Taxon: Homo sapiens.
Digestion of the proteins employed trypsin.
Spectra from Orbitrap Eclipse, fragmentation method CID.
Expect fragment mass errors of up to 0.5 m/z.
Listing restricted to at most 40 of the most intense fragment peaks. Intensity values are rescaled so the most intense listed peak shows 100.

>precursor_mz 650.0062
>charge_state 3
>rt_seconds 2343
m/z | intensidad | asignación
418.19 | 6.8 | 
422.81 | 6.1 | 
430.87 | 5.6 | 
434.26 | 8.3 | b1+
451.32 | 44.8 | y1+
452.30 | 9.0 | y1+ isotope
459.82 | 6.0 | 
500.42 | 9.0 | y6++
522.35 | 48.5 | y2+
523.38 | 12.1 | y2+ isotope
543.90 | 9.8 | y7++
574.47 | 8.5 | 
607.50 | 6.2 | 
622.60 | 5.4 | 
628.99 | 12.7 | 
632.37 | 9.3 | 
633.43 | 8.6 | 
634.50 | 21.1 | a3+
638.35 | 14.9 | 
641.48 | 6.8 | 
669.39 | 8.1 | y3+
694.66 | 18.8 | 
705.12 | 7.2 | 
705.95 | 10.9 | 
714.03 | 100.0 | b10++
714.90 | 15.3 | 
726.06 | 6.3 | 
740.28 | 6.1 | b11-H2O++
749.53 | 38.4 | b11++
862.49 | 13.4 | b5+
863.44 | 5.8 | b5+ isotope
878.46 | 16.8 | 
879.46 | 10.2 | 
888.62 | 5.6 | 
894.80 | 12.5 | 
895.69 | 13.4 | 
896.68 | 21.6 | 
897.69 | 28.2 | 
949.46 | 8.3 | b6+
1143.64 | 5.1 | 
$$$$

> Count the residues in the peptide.
12 residues.

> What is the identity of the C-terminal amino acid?
Lysine (K)

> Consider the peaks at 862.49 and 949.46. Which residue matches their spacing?
The step is 86.97; serine (S) has residue mass 87.03 and matches it.

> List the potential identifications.
(tmtpro)-EPMTVSSDQM(ox)AK(tmtpro) [high, 95%]

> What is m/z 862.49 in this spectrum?
Ion b5+ is the peak at m/z 862.49: the first 5 residues (EPMTV), charge 1+.

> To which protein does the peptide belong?
Carbonic anhydrase 3 (CA3, P07451), residues 213 to 224.

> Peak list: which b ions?
b1, b5, b6, b10 and b11.

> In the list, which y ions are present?
y1, y2, y3, y6 and y7.